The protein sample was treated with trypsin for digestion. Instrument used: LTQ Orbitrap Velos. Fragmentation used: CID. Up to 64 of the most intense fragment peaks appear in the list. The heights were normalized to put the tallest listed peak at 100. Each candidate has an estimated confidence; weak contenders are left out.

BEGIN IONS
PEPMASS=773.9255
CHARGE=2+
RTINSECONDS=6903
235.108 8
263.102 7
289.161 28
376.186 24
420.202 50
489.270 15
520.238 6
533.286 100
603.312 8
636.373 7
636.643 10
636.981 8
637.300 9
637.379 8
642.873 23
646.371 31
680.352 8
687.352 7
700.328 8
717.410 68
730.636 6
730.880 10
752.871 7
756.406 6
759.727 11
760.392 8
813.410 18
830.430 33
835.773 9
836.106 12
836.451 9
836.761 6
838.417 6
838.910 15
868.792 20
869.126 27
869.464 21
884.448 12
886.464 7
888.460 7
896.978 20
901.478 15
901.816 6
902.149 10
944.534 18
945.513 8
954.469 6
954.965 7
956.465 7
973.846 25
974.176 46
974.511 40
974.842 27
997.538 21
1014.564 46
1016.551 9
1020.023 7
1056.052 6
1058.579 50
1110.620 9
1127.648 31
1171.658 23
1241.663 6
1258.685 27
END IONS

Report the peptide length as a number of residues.
Its length is 14 residues.

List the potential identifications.
DFLLNNIAILMGGR (0.99)

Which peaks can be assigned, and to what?
  289.161 y3
  420.202 y4
  533.286 y5
  646.371 y6
  717.410 y7
  944.534 y9
  1058.579 y10
  1171.658 y11
  642.873 y12^2
  263.102 b2
  376.186 b3
  489.270 b4
  603.312 b5
  901.478 b8
  1014.564 b9
  1127.648 b10
  1258.685 b11
  700.328 b6-17
  813.410 b7-17
  884.448 b8-17
  997.538 b9-17
  1110.620 b10-17
  1241.663 b11-17
  235.108 a2